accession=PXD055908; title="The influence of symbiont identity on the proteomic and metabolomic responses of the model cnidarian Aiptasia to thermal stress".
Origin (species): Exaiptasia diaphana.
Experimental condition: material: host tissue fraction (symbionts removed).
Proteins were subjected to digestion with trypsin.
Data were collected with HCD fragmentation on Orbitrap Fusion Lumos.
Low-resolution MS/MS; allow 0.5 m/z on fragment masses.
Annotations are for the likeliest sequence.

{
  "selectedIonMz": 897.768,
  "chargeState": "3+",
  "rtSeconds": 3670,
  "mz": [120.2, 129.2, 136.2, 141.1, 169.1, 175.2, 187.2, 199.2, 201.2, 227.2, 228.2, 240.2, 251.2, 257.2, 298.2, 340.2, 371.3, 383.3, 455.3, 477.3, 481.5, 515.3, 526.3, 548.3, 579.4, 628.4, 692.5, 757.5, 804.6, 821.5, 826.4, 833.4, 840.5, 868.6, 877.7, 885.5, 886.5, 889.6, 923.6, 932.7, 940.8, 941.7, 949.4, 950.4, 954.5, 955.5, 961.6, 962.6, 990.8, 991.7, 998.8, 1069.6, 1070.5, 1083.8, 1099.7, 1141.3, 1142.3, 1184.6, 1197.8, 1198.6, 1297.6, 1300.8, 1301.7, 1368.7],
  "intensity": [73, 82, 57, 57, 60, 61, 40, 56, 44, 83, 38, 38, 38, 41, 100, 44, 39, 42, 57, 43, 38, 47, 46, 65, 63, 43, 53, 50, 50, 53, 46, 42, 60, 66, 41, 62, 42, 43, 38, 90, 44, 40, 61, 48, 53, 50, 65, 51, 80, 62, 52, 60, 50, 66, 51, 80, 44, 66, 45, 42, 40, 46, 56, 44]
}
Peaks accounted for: 298.2 b3, 990.8 y16^2, 1141.3 y19^2, 1083.8 y18^2, 1184.6 y9, 548.3 y4, 175.2 y1, 169.1 b2, 1069.6 y8, 136.2 immonium Y, 141.1 a2, 954.5 y7, 1070.5 y8 M+1, 826.4 y6, 526.3 b5, 1197.8 y20^2, 1368.7 y11, 1297.6 y10
Putative peptide: APEIDSVVQQQQALDDKYDELMR
Probability: 0.99
Modifications: none
Calculated mass: 2690.2858 Da
Matched intensity: 31%
Cleavages seen: 13 of 22
Species: Exaiptasia diaphana
Residues whose order the peaks leave open: A1-P2, S6-V7, V8-Q12, Y18-D19, E20-M22